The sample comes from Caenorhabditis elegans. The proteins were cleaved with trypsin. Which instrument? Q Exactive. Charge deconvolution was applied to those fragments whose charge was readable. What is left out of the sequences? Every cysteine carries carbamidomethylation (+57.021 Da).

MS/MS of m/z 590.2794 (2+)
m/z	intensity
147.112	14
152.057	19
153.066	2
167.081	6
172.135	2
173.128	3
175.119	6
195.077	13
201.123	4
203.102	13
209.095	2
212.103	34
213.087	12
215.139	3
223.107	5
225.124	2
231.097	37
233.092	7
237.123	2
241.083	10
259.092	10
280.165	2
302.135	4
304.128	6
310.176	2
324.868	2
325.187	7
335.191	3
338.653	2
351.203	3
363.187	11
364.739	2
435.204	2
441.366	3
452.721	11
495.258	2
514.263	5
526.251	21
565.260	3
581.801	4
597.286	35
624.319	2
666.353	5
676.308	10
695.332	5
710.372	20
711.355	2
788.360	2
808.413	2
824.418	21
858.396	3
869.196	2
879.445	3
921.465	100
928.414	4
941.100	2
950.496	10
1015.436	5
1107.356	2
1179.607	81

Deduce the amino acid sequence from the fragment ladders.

The 2+ precursor at m/z 590.2794 corresponds to a neutral mass of 1178.544 Da.

Reading from the C-terminal end, the y series starts at water plus a proton (19.018):
y1 147.112: +128.094 = K
y3 363.187: +216.075 = a gap that may be D + T, or E + S (this step gives no order)
y4 526.251: +163.064 = Y
y5 597.286: +71.035 = A
y6 710.372: +113.086 = L/I
y7 824.418: +114.046 = N
y8 921.465: +97.047 = P
From the last y ion to the intact peptide (MH+): 258.09 = a mass that would fit E + E

Together the steps give [gap 258.09]PNLAY[gap 216.075]K, with each open stretch written as its mass. Read L as L or I.

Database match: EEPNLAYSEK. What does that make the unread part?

258.09 Da is EE, whose residues add up to 258.085.
216.075 Da is SE, whose residues add up to 216.075.
Calculated mass 1178.546 Da; observed 1178.544 Da.

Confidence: 0.99
What each peak is: 147.112 = y1, 212.103 = internal-PN, 231.097 = a2, 241.083 = b2-H2O, 259.092 = b2, 325.187 = internal-PNL, 363.187 = y3, 452.721 = y8-NH3^2, 526.251 = y4, 565.260 = b5-H2O, 597.286 = y5, 710.372 = y6, 824.418 = y7, 921.465 = y8, 1015.436 = b9-H2O